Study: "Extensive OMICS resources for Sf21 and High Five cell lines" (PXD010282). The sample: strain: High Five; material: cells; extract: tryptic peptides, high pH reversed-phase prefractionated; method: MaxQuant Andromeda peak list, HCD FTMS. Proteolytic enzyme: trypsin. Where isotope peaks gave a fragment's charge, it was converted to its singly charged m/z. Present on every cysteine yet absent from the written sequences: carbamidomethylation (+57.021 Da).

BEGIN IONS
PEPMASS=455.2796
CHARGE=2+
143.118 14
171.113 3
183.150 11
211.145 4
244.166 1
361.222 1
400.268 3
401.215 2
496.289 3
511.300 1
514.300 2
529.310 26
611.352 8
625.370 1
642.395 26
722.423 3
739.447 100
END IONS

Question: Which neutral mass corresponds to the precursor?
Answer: 908.545 Da. Working: subtract the proton mass 1.00728 from the m/z, then multiply by 2.

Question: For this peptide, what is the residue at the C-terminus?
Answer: Residue: lysine (K).

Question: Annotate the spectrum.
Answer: 244.166 y2, 400.268 y3, 529.310 y4, 642.395 y5, 739.447 y6, 171.113 b2, 511.300 y4-H2O, 625.370 y5-NH3, 722.423 y6-NH3, 361.222 y6-H2O 2+, 143.118 a2, 183.150 int(LP-CO), 211.145 int(LP), 496.289 int(PIER)

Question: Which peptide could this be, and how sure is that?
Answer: GLPIERPK (confidence 99%)